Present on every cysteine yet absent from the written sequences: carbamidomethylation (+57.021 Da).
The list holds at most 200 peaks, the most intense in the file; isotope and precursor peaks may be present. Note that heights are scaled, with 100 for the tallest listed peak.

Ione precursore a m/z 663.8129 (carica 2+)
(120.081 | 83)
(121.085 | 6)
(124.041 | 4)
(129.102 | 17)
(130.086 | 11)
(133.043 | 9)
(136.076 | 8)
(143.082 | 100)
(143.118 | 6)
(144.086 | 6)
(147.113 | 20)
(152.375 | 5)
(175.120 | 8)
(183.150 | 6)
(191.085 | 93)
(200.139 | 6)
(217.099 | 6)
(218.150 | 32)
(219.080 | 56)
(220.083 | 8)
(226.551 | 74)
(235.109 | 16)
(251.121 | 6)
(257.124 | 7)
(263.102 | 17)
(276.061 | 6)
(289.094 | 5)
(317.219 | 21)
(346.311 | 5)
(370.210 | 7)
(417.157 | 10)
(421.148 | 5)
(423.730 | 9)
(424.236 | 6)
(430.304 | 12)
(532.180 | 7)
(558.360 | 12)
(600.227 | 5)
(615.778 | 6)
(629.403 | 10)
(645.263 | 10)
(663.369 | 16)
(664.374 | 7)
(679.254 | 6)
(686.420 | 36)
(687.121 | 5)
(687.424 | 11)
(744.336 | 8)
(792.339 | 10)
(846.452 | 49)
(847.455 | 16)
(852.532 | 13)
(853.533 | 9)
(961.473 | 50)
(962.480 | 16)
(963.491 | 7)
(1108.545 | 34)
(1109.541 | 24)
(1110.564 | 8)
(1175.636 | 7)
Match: SMFDCGAQIVAK
Probability: 99%
Modified residues: only the fixed ones | Chemical formula: C56H91N15O18S2 | Calculated mass: 1325.6108 Da | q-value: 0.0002 | From protein: ADP/ATP translocase (FOMPIDRAFT_1022048, S8EI11) | Position in protein: 257-268
What each peak is:
120.081	imm(F)
121.085	imm(F) 13C
129.102	y1-H2O
130.086	y1-NH3
133.043	imm(C(cam))
147.113	y1
191.085	a2
200.139	y2-H2O
218.150	y2
219.080	b2
220.083	b2 13C
235.109	int FD-CO
257.124	int GAQ
263.102	int FD
289.094	int CGA
317.219	y3
370.210	int GAQI
417.157	int CGAQ
423.730	y8²⁺
430.304	y4
558.360	y5
629.403	y6
686.420	y7
687.424	y7 13C
846.452	y8
847.455	y8 13C
961.473	y9
962.480	y9 13C
963.491	y9 13C2
1108.545	y10
1109.541	y10 13C

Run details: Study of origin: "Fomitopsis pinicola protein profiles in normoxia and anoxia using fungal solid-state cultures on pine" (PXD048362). The specimen is from Fomitopsis pinicola. Protease: trypsin. Analysis was carried out on Orbitrap Exploris 480.